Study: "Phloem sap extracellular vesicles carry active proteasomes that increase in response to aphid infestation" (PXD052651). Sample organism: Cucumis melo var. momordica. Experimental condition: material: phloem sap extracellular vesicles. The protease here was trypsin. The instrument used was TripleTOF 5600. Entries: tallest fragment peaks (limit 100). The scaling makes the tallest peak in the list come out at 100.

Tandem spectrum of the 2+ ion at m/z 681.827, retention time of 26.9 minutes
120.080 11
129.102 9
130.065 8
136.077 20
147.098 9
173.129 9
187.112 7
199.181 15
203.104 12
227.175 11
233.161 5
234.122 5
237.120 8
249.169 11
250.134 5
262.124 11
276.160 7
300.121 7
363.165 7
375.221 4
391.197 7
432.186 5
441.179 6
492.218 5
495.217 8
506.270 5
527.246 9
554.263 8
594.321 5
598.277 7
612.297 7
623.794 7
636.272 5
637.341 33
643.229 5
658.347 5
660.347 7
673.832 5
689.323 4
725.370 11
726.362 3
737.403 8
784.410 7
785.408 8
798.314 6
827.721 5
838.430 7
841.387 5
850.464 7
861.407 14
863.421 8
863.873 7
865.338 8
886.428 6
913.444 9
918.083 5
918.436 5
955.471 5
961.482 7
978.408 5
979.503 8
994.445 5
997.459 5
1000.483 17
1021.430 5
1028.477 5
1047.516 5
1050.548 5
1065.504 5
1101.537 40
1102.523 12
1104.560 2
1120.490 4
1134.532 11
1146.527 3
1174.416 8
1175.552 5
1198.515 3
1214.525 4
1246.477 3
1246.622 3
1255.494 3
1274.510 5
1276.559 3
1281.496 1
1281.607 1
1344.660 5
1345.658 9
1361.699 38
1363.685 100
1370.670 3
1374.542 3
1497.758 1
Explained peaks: 120.080 = immonium F, 234.122 = a2, 363.165 = b3, 432.186 = b4-H2O, 637.341 = y5, 784.410 = y6, 913.444 = y7, 1000.483 = y8, 1101.537 = y9
Proposed peptides: {"NFTSEFPHVER": "99%"}
Chemical formula: C61H87N17O19
Cleavages seen: 5 of 10
Protein's organism: Cucumis melo
Observed mass: 1361.639 Da
Order taken from the database: N1-F2, P7-R11